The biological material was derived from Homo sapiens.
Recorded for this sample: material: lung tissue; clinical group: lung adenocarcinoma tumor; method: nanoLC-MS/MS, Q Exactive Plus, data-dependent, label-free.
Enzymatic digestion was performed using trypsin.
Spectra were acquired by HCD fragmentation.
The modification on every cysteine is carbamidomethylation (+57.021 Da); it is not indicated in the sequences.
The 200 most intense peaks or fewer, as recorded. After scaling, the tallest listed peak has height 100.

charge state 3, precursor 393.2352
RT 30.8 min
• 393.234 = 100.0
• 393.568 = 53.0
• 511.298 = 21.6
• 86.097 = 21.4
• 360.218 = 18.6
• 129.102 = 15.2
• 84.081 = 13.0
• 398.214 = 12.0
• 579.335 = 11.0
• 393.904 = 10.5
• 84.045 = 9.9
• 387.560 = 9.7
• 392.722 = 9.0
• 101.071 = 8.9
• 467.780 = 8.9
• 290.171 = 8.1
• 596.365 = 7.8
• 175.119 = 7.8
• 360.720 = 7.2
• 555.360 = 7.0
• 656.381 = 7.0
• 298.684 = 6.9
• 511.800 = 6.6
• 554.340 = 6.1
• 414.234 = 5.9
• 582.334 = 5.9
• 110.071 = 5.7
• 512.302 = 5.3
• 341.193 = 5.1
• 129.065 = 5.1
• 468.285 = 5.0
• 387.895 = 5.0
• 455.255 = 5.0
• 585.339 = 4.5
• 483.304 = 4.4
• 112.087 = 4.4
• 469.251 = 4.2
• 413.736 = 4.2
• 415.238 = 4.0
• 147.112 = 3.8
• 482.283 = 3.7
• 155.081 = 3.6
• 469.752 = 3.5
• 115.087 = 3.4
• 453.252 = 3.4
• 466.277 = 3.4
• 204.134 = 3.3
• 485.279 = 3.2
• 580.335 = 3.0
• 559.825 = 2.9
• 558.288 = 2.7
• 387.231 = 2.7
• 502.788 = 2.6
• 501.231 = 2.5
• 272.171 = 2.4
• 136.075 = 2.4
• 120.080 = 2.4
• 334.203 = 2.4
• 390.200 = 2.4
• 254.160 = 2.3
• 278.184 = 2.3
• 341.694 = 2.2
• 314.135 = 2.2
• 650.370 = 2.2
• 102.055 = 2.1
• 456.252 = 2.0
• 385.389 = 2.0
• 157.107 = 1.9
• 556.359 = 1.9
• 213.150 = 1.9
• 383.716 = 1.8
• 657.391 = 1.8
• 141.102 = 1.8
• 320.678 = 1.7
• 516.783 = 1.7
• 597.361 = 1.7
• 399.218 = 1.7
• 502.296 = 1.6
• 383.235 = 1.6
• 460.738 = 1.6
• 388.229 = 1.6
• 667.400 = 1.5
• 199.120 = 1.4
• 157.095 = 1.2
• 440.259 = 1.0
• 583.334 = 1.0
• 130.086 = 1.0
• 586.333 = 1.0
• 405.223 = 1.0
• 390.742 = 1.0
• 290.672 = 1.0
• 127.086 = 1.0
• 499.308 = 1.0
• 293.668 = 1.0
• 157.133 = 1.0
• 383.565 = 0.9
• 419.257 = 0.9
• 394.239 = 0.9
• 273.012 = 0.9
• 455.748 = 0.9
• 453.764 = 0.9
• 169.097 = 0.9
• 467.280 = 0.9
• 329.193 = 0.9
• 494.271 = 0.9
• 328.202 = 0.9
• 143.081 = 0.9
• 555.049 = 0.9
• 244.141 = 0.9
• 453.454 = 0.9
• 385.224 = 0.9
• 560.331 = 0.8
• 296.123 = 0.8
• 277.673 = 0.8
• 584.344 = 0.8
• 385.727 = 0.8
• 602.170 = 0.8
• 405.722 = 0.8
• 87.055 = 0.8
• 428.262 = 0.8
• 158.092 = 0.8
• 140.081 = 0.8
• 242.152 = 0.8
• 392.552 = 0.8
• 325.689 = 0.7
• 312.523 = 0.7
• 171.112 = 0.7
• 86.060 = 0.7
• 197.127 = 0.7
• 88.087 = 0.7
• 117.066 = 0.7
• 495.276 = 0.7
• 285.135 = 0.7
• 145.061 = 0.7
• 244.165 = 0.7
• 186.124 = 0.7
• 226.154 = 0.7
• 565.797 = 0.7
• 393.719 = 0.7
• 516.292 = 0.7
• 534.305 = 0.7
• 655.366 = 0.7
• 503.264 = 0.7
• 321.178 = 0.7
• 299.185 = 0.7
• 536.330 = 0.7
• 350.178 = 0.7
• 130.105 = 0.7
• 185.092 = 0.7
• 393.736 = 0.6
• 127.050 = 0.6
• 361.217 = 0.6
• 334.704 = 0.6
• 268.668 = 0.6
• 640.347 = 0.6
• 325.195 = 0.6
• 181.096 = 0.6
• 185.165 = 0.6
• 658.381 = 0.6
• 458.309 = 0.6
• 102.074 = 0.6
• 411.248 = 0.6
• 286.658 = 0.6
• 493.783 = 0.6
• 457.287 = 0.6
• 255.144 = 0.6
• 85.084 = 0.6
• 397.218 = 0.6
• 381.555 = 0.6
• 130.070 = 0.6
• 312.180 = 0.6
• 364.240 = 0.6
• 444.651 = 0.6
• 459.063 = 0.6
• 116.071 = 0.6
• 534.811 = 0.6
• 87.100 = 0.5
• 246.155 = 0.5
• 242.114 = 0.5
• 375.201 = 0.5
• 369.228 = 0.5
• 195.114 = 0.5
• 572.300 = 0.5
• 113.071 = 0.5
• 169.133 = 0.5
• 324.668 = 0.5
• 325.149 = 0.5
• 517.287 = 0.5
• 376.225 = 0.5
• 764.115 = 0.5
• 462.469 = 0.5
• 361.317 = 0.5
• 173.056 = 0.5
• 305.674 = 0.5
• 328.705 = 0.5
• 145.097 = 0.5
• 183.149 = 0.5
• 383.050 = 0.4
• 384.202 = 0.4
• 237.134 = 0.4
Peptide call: RSPGLAPARPR
Confidence in the match: near certain
Also possible: none
Modified residues: none | Monoisotopic mass: 1176.6840 Da | Bonds covered: 8 of 10 | Measured neutral mass: 1176.684 Da
Fragment matches:
immonium L/I	86.097
immonium L/I isotope	87.100
immonium R-NH3	112.087
int(PG-CO)	127.086
int(AP-CO)	141.102
int(PG)	155.081
int(SP-CO)	157.095
y1-H2O	157.107
y1-NH3	158.092
int(AP)	169.097
int(GL)	171.112
y1	175.119
int(SP)	185.092
int(SPG)	242.114
b2	244.141
y2-H2O	254.160
y2-NH3	255.144
y2	272.171
y5-NH3 2+	290.171
y5-NH3 2+ isotope	290.672
y5 2+	298.684
y5 2+ isotope	299.185
int(PAR)	325.195
y6-NH3 2+	325.689
y6 2+	334.203
y6 2+ isotope	334.704
b3	341.193
p-H2O 3+	387.231
p-NH3 3+	387.560
p-NH3 3+ isotope	387.895
p-NH3 3+ 2nd isotope	388.229
y7 2+	390.742
p 3+	393.234
p 3+ isotope	393.568
p 3+ 2nd isotope	393.904
p 3+ 3rd isotope	394.239
b4	398.214
b4 isotope	399.218
y3-NH3	411.248
y8 2+	419.257
b9 2+	453.764
y9 2+	467.780
y9 2+ isotope	468.285
y4-NH3	482.283
a5	483.304
b10-NH3 2+	493.783
b5-NH3	494.271
y4	499.308
b10 2+	502.296
y10-NH3 2+	502.788
b5	511.298
b5 isotope	512.302
a6	554.340
y5-NH3	579.335
y5-NH3 isotope	580.335
b6	582.334
b6 isotope	583.334
y5	596.365
y6-NH3	650.370
y6	667.400